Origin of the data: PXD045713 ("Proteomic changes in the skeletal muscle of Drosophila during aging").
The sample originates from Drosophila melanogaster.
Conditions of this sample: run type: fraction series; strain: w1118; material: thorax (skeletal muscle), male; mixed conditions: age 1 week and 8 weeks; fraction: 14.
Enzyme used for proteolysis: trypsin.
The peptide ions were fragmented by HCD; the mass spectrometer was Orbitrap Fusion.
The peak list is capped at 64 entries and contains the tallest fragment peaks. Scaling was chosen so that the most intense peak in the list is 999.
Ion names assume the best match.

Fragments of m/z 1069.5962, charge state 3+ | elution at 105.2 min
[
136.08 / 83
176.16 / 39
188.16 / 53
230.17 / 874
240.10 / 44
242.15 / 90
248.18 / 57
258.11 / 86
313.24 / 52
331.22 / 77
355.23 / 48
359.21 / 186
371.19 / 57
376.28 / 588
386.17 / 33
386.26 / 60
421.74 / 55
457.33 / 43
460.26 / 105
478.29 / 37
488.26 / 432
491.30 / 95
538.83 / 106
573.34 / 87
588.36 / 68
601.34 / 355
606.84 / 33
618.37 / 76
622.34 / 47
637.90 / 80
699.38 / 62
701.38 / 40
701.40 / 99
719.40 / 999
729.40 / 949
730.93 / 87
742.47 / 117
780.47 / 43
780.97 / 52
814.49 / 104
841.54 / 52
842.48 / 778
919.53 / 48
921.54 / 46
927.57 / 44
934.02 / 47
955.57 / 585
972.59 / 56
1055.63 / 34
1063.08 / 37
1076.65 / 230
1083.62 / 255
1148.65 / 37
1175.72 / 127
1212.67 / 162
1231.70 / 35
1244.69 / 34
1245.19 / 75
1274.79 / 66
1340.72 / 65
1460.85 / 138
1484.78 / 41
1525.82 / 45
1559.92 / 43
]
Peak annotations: 719.40 [y4] | 729.40 [b4] | 230.17 [tag ion] | 842.48 [b5] | 376.28 [y1] | 955.57 [b6] | 488.26 [b2] | 601.34 [b3] | 1083.62 [b7] | 1076.65 [y5] | 359.21 [b1] | 1212.67 [b8] | 1460.85 [y9] | 1175.72 [y6] | 538.83 [y5++] | 460.26 [a2] | 814.49 [a5] | 701.40 [a4] | 491.30 [y2] | 242.15 [internal LQ] | 730.93 [y9++] | 573.34 [a3] | 258.11 [internal QE] | 136.08 [imm Y] | 637.90 [y7++] | 331.22 [a1] | 1245.19 [b18++ iso1] | 588.36 [y6++] | 1274.79 [y7] | 1340.72 [b9] | 371.19 [internal ELQ] | 780.97 [y10++ iso1] | 355.23 [internal LQL] | 934.02 [y13++] | 622.34 [y3] | 927.57 [a6] | 240.10 [internal QE-H2O] | 780.47 [y10++] | 1559.92 [y10] | 457.33 [internal VK(tmt)] | 1484.78 [b11] | 701.38 [y4-H2O] | 1055.63 [a7] | 1244.69 [b18++] | 386.17 [internal QEQ]
Best match: (tmt)-EELQLLQEQGSYVGEVVK(tmt)PMDK(tmt) (prob. 0.99)
Molecular formula: C134[13C]12H239N30[15N]3O44S
Calculated monoisotopic mass: 3205.7513 Da
Precursor mass error: +4.8 ppm
Intensity explained: 90%
Stretches of unproven order: G10-S11, G14-E15